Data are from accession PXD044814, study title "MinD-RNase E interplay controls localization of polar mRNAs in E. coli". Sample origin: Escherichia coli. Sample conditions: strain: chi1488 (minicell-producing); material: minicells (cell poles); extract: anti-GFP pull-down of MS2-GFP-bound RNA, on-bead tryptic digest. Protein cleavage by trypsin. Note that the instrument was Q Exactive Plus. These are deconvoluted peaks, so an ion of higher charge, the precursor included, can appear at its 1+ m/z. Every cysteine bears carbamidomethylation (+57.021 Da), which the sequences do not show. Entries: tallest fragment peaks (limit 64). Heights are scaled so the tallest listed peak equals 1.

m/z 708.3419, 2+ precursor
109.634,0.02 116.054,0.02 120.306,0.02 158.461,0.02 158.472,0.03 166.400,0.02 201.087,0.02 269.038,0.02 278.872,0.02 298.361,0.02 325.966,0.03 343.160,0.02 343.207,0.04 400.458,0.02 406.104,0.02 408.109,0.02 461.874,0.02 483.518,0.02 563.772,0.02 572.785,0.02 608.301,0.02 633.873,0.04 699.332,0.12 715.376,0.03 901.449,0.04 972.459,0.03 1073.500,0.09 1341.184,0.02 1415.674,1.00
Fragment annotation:
* 201.087 = b2
* 343.160 = b4
* 343.207 = y3
* 563.772 = y11-H2O²⁺
* 572.785 = y11²⁺
* 608.301 = y12²⁺
* 699.332 = precursor-H2O²⁺
* 715.376 = y6
* 901.449 = y8
* 972.459 = y9
* 1415.674 = precursor
Sequences that fit:
- EAAATAGEKEDAPR, 99%
Chemical formula: C57H94N18O24 | Theoretical neutral mass: 1414.6688 Da | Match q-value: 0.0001 | Protein match: RNA chaperone ProQ (proQ, P45577) | Protein positions: 123-136 | Organism: Escherichia coli | Neutral mass: 1414.669 Da | Residues the ladder does not order: E1-A2, G7-E8, K9-D11, A12-R14